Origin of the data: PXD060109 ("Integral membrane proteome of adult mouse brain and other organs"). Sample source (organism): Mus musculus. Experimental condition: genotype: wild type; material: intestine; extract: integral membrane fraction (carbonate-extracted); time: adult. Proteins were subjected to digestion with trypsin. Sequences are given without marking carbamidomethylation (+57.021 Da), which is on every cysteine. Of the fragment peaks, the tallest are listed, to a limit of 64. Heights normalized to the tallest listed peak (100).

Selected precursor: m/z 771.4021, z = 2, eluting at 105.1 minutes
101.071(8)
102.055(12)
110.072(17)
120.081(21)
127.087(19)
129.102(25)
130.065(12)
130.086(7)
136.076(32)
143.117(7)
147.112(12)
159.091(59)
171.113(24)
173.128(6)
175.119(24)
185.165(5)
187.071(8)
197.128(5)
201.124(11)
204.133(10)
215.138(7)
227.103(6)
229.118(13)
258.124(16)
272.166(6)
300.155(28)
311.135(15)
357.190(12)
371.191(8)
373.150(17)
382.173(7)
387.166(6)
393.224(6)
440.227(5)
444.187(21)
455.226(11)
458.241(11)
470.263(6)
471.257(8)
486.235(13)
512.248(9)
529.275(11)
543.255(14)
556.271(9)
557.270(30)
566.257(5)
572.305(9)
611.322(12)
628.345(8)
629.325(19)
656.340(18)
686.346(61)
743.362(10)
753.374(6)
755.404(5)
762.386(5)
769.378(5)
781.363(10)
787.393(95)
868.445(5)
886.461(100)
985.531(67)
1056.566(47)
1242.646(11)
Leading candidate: LGEWAVVTGGTD(-18.01)GIGK
Assignment confidence: medium
Next best: LGEWAVVTGGT(-18.01)DGIGK (very low)
These differ only in where the modification sits.
Neutral mass: 1540.790 Da
Peak labels for the leading candidate:
102.055	imm(E)
129.102	y1-H2O+
130.086	y1-NH3+
143.117	a2+
147.112	y1+
159.091	imm(W)
171.113	b2+
173.128	int VT-CO
187.071	int GE
201.124	int VT
204.133	y2+
258.124	int WA
300.155	b3+
357.190	int WAV
373.150	int GEW
387.166	int EWA
444.187	int GEWA
458.241	a4+
471.257	y5+
486.235	b4+
529.275	a5+
557.270	b5+
572.305	y6+
628.345	a6+
629.325	y7+
656.340	b6+
686.346	y8+
755.404	b7+
769.378	y9-H2O+
787.393	y9+
868.445	y10-H2O+
886.461	y10+
985.531	y11+
1056.566	y12+
1242.646	y13+